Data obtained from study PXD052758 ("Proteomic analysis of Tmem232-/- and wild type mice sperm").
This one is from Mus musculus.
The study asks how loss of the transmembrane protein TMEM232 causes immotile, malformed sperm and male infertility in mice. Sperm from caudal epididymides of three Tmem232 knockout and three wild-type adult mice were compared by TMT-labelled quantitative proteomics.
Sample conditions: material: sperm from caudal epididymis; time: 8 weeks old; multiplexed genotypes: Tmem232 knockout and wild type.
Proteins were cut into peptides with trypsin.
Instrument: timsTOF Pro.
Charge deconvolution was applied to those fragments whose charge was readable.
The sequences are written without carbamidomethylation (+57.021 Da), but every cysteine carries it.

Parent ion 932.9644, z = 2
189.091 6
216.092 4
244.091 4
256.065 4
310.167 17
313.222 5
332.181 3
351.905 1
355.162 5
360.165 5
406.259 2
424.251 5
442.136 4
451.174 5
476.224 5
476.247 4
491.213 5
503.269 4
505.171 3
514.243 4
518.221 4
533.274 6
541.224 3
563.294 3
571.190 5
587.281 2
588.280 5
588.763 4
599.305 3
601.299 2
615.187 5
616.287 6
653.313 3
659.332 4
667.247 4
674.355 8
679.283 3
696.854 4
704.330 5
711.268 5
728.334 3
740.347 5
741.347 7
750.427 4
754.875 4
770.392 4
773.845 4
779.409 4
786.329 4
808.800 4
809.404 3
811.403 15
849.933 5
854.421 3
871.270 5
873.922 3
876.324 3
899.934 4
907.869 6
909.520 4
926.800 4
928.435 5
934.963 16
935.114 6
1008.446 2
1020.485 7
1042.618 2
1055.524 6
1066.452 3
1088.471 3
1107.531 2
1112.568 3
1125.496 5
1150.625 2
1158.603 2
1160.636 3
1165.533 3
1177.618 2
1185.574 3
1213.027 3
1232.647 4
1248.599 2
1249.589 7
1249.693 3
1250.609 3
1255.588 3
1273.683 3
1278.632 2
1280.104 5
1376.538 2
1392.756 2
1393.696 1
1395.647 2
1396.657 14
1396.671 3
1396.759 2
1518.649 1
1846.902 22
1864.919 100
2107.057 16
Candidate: ENILFGHPLQENYYK [very likely]
PTMs: none
Molecular formula: C87H125N21O25
Error: -0.7 ppm
Share of listed intensity explained: 28%
Bond coverage: 8 of 14
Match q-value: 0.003
Source protein: Multidrug resistance-associated protein 1 (Abcc1, O35379)
Protein positions: 724-738
Protein's organism: Mus musculus
Measured neutral mass: 1863.914 Da
Residues the ladder does not order: E1-N2, P8-E11, Y13-K15
Annotated peaks:
- y4, 587.281
- y10, 1248.599
- y11, 1395.647
- y12^2, 754.875
- b2, 244.091
- b6, 674.355
- b7, 811.403
- b11, 1278.632
- b12^2, 696.854
- y10-NH3^2, 616.287
- b5-H2O, 599.305
- a2, 216.092
- parent, 1864.919